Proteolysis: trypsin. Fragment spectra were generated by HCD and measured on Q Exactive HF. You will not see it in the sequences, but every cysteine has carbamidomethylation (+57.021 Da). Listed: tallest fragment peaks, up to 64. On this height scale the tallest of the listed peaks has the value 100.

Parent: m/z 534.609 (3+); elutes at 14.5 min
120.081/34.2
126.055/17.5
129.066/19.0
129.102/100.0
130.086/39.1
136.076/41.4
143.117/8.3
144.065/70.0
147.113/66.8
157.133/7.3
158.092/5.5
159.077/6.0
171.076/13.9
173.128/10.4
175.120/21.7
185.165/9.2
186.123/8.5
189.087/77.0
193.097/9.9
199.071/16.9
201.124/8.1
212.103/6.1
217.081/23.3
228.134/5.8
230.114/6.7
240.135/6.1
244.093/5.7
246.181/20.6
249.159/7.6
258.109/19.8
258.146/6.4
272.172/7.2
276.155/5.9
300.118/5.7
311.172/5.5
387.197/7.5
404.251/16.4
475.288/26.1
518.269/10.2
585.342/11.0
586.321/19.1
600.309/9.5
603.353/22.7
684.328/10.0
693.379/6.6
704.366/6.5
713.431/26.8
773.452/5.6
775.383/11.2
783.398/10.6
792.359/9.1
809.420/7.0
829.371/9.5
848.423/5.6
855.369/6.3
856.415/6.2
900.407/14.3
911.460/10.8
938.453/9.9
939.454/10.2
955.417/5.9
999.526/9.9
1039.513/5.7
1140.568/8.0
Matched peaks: 147.113 -> y1 +K | 246.181 -> y2 +V | 404.251 -> y4 +GT | 475.288 -> y5 +A | 603.353 -> y6 +Q | 773.452 -> y8 +AV | 693.379 -> y13(2+) | 217.081 -> b2 +DT | 829.371 -> b7 | 900.407 -> b8 +A | 129.102 -> y1-18 | 130.086 -> y1-17 | 586.321 -> y6-17 | 199.071 -> b2-18 | 300.118 -> b3-18 | 189.087 -> a2 | 212.103 -> internal AGT-18 | 230.114 -> internal AGT | 240.135 -> internal GTV-18 | 258.146 -> internal GTV | 387.197 -> internal TER
Assignment: DTTERPEAVQAGTVK
Certainty: high, 99%
Chemical formula: C66H112N20O26
Calculated monoisotopic mass: 1600.8057 Da
Share of listed intensity explained: 48%
Backbone bonds with an ion: 8 of 14
Residues the ladder does not order: D1-T2, T3-E7, G12-T13